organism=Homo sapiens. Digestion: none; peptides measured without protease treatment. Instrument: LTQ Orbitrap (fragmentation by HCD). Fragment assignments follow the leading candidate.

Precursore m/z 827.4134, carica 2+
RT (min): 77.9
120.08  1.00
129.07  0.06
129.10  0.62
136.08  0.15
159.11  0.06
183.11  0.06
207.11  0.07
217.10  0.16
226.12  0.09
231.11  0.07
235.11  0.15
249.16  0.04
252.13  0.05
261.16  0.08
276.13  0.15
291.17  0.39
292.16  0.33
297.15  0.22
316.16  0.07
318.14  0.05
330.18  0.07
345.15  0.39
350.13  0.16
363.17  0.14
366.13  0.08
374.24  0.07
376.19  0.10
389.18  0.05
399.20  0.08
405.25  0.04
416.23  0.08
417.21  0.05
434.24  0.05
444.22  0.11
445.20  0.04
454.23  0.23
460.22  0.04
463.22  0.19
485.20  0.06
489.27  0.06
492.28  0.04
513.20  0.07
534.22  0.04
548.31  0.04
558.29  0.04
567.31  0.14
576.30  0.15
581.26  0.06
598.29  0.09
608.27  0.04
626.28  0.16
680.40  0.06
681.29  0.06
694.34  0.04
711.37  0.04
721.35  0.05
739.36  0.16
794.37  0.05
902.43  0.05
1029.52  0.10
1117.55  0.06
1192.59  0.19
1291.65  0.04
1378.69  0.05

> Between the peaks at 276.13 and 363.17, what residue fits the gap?
The gap comes to 87.04. The residue that fits is serine (S), residue mass 87.03.

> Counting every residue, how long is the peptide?
15 amino acid residues.

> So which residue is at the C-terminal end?
Residue: glycine (G).

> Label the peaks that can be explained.
  120.08 imm(F)
  129.07 b2
  136.08 imm(Y)
  207.11 FS-CO internal
  217.10 FS-H2O internal
  235.11 FS internal
  261.16 FL internal
  276.13 b3
  291.17 y3
  292.16 YK internal
  345.15 b4-H2O
  350.13 SDF internal
  363.17 b4
  366.13 YSD internal
  374.24 FLL internal
  376.19 DFL internal
  405.25 LYK internal
  444.22 b5-H2O
  454.23 y4
  463.22 SDFL internal
  489.27 DFLL internal
  492.28 LYKS internal
  513.20 YSDF internal
  567.31 y5
  680.40 y6
  1029.52 y9
  1192.59 y10
  1291.65 y11
  1378.69 y12

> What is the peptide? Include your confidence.
GAFSVYSDFLLYKSG
Match probability: 0.99